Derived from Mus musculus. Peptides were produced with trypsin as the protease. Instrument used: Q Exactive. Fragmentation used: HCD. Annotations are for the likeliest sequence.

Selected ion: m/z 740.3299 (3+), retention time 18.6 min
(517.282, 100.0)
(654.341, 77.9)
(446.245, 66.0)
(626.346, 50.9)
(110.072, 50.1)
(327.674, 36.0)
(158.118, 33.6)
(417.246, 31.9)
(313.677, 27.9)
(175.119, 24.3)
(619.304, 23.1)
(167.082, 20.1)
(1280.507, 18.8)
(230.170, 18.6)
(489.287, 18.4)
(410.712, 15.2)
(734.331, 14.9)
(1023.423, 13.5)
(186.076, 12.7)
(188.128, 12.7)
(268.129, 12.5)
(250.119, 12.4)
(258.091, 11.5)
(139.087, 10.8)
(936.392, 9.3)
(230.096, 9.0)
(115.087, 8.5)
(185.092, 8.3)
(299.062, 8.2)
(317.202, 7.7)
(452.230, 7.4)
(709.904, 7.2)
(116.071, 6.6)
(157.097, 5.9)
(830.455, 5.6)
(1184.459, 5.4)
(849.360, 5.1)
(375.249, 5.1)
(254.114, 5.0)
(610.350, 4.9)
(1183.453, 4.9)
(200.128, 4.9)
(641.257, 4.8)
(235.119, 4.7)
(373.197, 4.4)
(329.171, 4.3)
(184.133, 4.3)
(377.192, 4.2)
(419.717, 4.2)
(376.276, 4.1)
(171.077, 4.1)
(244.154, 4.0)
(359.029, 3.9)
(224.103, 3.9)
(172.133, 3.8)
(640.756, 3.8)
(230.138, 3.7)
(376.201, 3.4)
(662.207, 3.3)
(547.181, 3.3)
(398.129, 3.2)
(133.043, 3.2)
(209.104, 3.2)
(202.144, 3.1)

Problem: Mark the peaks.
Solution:
175.119	y1 +R
417.246	y3 +LE
619.304	y5 +SD
734.331	y6 +D
849.360	y7 +D
936.392	y8 +S
1023.423	y9 +S
1183.453	y10 +C(+57.02)
1280.507	y11 +P
640.756	y11^2+
317.202	b1 +(+229.16)-S
446.245	b2 +E
517.282	b3 +A
654.341	b4 +H
327.674	b4^2+
376.201	b5^2+ +P
419.717	b6^2+ +S
410.712	b6-18^2+
489.287	a3
626.346	a4
157.097	int. PS-28
167.082	int. PS-18
185.092	int. PS
209.104	int. AH
230.096	int. PC(+57.02)-28
235.119	int. HP
258.091	int. PC(+57.02)
547.181	int. PC(+57.02)SSD
662.207	int. PC(+57.02)SSDD
110.072	H immonium
133.043	C(cam) immonium
230.170	tag ion
641.257	y11^2+ iso1
1184.459	y10 iso1

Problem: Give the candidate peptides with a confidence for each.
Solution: (+229.16)-SEAHPSTPC(+57.02)SSDDSDLER - very high

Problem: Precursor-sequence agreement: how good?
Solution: The error is +1.4 ppm, given a calculated m/z of 740.3288.